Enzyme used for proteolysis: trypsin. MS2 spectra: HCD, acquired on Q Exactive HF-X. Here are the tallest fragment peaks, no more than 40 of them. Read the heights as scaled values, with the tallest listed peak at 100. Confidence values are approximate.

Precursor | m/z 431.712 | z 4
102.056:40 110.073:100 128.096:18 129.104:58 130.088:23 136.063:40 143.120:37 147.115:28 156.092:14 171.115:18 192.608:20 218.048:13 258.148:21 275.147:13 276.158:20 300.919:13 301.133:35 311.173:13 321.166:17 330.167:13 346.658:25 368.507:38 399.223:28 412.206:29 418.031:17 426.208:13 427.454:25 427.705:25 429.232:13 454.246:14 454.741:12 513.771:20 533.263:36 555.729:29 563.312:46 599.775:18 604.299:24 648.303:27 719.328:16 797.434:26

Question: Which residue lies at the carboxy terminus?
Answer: It is lysine (K).

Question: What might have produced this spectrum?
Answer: KYHPDLNHDAGAEEK
Confidence: almost certain

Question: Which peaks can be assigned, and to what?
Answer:
- y1, 147.115
- y2, 276.158
- y5, 533.263
- y6, 604.299
- y7, 719.328
- y11^2+, 599.775
- y12^2+, 648.303
- b3, 429.232
- y1-H2O, 129.104
- y1-NH3, 130.088
- y2-H2O, 258.148
- b3-NH3, 412.206
- b7-NH3^2+, 426.208
- precursor-NH3^4+, 427.454
- imm E, 102.056
- imm H, 110.073
- precursor-NH3^4+ 13C, 427.705

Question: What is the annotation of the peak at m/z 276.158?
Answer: Peak at m/z 276.158, assigned y2: the last 2 residues (EK), charge 1+.

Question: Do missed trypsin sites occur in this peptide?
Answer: Yes, 1; the enzyme did not cut after K1.

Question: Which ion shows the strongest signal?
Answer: It is imm H at m/z 110.073: the immonium ion of histidine.